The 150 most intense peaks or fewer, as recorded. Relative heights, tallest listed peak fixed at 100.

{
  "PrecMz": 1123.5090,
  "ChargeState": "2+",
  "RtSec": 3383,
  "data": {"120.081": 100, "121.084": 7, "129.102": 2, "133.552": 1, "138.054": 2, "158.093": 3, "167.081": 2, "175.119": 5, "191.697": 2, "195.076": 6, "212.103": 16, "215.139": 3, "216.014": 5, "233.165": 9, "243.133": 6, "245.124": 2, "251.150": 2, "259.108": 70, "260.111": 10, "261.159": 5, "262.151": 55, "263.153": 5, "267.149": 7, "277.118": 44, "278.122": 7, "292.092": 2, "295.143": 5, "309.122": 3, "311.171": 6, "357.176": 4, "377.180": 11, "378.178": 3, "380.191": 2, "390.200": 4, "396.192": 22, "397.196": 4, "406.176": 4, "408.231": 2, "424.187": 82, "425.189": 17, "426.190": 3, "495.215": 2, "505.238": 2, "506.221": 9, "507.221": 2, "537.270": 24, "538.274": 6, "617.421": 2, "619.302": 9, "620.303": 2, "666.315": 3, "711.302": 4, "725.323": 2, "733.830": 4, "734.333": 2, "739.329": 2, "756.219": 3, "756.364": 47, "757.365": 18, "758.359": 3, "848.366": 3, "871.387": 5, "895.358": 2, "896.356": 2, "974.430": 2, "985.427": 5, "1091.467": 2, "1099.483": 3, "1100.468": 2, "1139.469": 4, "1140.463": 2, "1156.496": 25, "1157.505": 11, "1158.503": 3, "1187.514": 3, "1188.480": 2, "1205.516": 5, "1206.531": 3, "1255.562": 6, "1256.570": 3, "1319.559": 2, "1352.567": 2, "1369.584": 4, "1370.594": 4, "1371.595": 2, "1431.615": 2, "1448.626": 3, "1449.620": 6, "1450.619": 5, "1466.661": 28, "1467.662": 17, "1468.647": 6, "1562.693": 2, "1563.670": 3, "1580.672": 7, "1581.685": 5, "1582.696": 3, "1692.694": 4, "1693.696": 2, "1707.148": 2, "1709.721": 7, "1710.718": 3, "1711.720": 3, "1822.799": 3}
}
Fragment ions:
imm. F: 120.081
imm. F iso1: 121.084
y1-NH3: 158.093
y1: 175.119
NP internal: 212.103
IE-CO internal: 215.139
FI-CO internal: 233.165
IE internal: 243.133
y2-NH3: 245.124
HL internal: 251.150
b2-H2O: 259.108
b2-H2O iso1: 260.111
FI internal: 261.159
y2: 262.151
y2 iso1: 263.153
FF-CO internal: 267.149
b2: 277.118
b2 iso1: 278.122
FF internal: 295.143
PNV internal: 311.171
IEN internal: 357.176
y3: 377.180
HLE internal: 380.191
FIE internal: 390.200
a3: 396.192
a3 iso1: 397.196
b3-H2O: 406.176
b3: 424.187
b3 iso1: 425.189
b3 iso2: 426.190
y4: 506.221
y4 iso1: 507.221
b4: 537.270
b4 iso1: 538.274
y5: 619.302
y5 iso1: 620.303
b5: 666.315
y13-NH3^2: 725.323
y13^2: 733.830
y13^2 iso1: 734.333
y6-NH3: 739.329
y6: 756.364
y6 iso1: 757.365
y7: 871.387
b8-NH3: 974.430
y8: 985.427
y9: 1099.483
y10-NH3: 1139.469
y10-NH3 iso1: 1140.463
y10: 1156.496
y10 iso1: 1157.505
y10 iso2: 1158.503
y11: 1255.562
y11 iso1: 1256.570
y12-NH3: 1352.567
y13-NH3: 1449.620
y13-NH3 iso1: 1450.619
y13: 1466.661
y13 iso1: 1467.662
y14-H2O: 1562.693
y14-NH3: 1563.670
Rank 1: (+42.01)-SFFIENPNVGNNDHLEDSR
How sure: 0.99
Monoisotopic mass: 2245.0036 Da; Mass error: -0.1 ppm; Explained intensity: 86%; Backbone bonds with an ion: 16 of 18; Stretches of unproven order: S1-F2, P7-N8

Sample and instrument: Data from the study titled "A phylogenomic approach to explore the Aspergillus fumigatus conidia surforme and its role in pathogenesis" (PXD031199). Sample conditions: material: conidial surface peptides (trypsin shaving); medium: potato dextrose agar. Enzymatic digestion was performed using trypsin. The data come from Q Exactive HF.